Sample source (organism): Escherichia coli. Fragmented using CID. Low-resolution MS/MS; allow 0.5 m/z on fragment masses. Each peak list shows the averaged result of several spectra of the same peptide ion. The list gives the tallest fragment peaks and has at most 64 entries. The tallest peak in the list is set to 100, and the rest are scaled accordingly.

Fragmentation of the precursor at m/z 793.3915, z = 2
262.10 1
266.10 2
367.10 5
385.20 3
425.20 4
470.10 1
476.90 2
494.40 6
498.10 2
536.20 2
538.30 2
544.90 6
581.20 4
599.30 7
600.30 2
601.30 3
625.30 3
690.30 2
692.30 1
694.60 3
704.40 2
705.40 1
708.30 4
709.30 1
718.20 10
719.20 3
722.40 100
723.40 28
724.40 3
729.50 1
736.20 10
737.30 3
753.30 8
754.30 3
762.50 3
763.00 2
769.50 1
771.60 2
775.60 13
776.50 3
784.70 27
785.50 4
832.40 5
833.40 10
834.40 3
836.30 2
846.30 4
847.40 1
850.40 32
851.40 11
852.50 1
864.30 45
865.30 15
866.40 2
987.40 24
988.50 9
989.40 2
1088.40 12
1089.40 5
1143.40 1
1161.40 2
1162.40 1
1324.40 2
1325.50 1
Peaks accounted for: [(262.10, "y2"), (367.10, "b3-H2O"), (385.20, "b3"), (425.20, "y3"), (494.40, "y8^2+"), (498.10, "b4"), (538.30, "y4"), (544.90, "y9^2+"), (581.20, "b5-H2O"), (599.30, "b5"), (600.30, "b5 isotope"), (601.30, "y10^2+"), (625.30, "y5"), (708.30, "a6"), (718.20, "b6-H2O"), (722.40, "y6"), (723.40, "y6 isotope"), (736.20, "b6"), (737.30, "b6 isotope"), (832.40, "y7-H2O"), (833.40, "y7-NH3"), (834.40, "y7-NH3 isotope"), (846.30, "b7-H2O"), (850.40, "y7"), (851.40, "y7 isotope"), (864.30, "b7"), (865.30, "b7 isotope"), (987.40, "y8"), (988.50, "y8 isotope"), (1088.40, "y9"), (1089.40, "y9 isotope"), (1161.40, "b10"), (1162.40, "b10 isotope"), (1324.40, "b11"), (1325.50, "b11 isotope")]
Interpretation: Q(pyro)SWLTHQPSLYSR, probability 99%
Modifications: cyclisation to pyroglutamate on Q1; Theoretical neutral mass: 1584.7685 Da; Species: Escherichia coli; Residues whose order the peaks leave open: Q1-W3, S12-R13